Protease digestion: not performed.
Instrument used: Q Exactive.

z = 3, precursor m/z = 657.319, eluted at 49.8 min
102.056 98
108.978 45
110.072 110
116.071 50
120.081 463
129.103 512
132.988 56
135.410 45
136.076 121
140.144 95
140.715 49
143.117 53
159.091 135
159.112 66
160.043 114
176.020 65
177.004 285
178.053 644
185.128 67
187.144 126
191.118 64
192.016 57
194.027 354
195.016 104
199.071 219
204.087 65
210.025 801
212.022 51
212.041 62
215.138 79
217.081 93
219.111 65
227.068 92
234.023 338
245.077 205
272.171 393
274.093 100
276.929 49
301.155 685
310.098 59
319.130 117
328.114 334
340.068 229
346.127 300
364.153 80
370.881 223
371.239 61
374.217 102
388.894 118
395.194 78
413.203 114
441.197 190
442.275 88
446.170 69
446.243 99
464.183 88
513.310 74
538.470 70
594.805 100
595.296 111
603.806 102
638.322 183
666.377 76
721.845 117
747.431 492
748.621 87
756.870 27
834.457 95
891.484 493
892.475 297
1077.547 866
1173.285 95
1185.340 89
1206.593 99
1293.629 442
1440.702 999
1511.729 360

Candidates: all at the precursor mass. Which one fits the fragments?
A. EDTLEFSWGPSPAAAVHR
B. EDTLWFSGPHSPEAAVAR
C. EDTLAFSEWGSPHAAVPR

EDTLAFSEWGSPHAAVPR, listed as C. Matches (b and y ions) = 3 for A, 3 for B and 17 for C.

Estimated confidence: 99%
Peaks accounted for:
y(13) 1440.70
y(10) 1077.55
y(9) 891.48
y(7) 747.43
immonium F 120.08
y(12) 1293.63
y(2) 272.17
y(14) 1511.73
b(3)-H2O 328.11
b(3) 346.13
b(2) 245.08
b(4)-H2O 441.20
y(12)-H2O^2 638.32
immonium W 159.09
internal TL-CO 187.14
y(11)-NH3^2 595.30
immonium H 110.07
y(7)^2 374.22
y(11)^2 603.81
y(11)-H2O^2 594.81
y(11) 1206.59
y(9)^2 446.24
a(1) 102.06
y(8) 834.46
a(2) 217.08
b(2)-H2O 227.07
y(4) 442.28
internal FSE 364.15
internal TL 215.14
y(5) 513.31
internal LA 185.13
internal AF 219.11
internal AF-CO 191.12
y(3) 371.24